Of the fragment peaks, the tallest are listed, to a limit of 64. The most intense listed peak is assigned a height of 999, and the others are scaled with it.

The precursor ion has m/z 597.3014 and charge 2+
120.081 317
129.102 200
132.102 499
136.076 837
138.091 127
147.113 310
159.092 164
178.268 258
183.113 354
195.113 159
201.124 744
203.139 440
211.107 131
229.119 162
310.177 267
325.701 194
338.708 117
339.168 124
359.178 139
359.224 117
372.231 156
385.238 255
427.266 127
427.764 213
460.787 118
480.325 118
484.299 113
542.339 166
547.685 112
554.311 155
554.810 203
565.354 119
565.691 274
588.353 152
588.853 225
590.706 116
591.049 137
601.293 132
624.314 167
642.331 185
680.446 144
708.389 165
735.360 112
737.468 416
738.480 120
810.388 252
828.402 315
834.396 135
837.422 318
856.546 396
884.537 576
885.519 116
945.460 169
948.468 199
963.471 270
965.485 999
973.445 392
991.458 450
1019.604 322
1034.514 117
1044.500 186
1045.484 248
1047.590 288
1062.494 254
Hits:
#1 EVQERWYAL	99%
PTMs: none
Elemental formula: C55H80N14O16
Calculated mass: 1192.5877 Da
Precursor error: +0.5 ppm
Backbone bonds with an ion: 7 of 8
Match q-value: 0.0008
Protein: Microspherule protein 1 (MCRS1, Q96EZ8)
Matched peaks: y1 at 132.10; Y immonium at 136.08; W immonium at 159.09; a2 at 201.12; y2 at 203.14; b2-H2O at 211.11; b2 at 229.12; b3-H2O at 339.17; b5-H2O at 624.31; b5 at 642.33; y5 at 708.39; b6-H2O at 810.39; b6 at 828.40; y6 at 837.42; y7-NH3 at 948.47; a7 at 963.47; y7 at 965.49; b7-H2O at 973.45; b7 at 991.46; b8-H2O at 1044.50; b8-NH3 at 1045.48; b8 at 1062.49

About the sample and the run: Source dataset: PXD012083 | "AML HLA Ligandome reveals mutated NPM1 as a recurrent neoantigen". Sample source (organism): Homo sapiens. Sample details: clinical group: acute myeloid leukemia; extract: HLA-bound peptides (immunoprecipitation). The spectra come from peptides that were not subjected to protease digestion. The fragments were produced by HCD.